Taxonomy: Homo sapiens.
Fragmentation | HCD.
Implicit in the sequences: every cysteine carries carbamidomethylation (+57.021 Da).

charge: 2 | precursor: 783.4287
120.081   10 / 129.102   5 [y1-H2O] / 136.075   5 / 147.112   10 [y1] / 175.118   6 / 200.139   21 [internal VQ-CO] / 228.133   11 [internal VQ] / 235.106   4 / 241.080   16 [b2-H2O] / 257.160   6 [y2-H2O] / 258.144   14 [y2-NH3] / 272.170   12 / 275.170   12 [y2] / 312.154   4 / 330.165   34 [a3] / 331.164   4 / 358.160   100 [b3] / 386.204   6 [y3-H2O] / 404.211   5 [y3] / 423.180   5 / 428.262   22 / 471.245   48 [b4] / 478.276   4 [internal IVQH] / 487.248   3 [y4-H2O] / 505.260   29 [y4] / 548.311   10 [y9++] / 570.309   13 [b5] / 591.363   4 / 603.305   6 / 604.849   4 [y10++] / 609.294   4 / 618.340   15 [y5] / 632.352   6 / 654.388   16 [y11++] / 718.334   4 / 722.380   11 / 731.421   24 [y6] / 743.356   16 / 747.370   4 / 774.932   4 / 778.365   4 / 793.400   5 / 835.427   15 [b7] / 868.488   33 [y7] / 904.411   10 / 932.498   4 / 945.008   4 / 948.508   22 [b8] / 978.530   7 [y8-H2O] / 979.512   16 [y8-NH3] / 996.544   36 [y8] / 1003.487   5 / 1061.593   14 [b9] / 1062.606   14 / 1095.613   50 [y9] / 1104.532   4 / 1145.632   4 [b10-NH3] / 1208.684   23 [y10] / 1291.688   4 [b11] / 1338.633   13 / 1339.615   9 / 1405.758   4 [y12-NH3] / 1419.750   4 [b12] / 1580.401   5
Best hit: [+42.0106]-TDVIVQHLITEQK (0.99)
Modifications: acetylation on the N-terminus
Calculated mass: 1564.8461 Da
Mass error: -2.1 ppm
Explained intensity: 76%
Bonds covered: 11 of 12
Taxon: Homo sapiens
Measured neutral mass: 1564.843 Da
Stretches of unproven order: T1-D2